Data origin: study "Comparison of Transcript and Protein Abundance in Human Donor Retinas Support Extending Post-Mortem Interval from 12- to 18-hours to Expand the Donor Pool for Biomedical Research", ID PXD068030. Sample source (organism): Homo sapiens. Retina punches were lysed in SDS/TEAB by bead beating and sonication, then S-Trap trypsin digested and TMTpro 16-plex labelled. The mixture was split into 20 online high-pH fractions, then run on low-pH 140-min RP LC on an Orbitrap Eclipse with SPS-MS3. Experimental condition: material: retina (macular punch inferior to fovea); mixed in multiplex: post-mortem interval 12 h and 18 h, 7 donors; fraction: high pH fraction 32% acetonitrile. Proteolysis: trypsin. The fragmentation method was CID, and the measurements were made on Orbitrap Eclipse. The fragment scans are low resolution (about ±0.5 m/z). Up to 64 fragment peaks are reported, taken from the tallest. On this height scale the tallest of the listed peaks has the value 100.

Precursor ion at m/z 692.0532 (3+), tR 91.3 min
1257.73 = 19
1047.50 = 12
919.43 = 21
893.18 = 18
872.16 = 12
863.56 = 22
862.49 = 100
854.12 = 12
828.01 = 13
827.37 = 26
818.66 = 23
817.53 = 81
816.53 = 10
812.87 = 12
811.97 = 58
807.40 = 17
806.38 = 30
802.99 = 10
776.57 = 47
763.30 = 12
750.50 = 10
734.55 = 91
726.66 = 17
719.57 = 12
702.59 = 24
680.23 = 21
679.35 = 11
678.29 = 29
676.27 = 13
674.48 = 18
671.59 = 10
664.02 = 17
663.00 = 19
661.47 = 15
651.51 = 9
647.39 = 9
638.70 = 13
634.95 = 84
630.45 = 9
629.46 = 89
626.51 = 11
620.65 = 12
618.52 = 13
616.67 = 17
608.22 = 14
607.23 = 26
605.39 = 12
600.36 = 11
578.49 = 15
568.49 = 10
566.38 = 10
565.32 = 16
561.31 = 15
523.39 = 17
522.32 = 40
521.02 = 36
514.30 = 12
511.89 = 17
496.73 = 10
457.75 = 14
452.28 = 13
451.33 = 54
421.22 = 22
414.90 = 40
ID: [TMTpro]-LLSAQPLQLQAWMDR
Confidence in the match: 99%
Molecular formula: C87[13C]7H153N23[15N]2O25S
Theoretical neutral mass: 2073.1366 Da
Mass error: +0.6 ppm
Explained intensity: 41%
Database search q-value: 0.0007
Precursor neutral mass: 2073.138 Da
Specificity: one end was not made by the enzyme
Order not shown by the fragments: L1-S3, A4-Q5, P6-L7, D14-R15
Identified fragments:
- 421.22: y3
- 514.30: b7(2+)
- 578.49: b8(2+)
- 607.23: y4
- 618.52: b3
- 629.46: y10(2+)
- 634.95: b9(2+)
- 661.47: a4
- 678.29: y5
- 679.35: y5 iso1
- 734.55: b11(2+)
- 806.38: y6
- 807.40: y6 iso1
- 817.53: b5
- 818.66: b5 iso1
- 893.18: b13(2+)
- 919.43: y7
- 1047.50: y8
- 1257.73: y10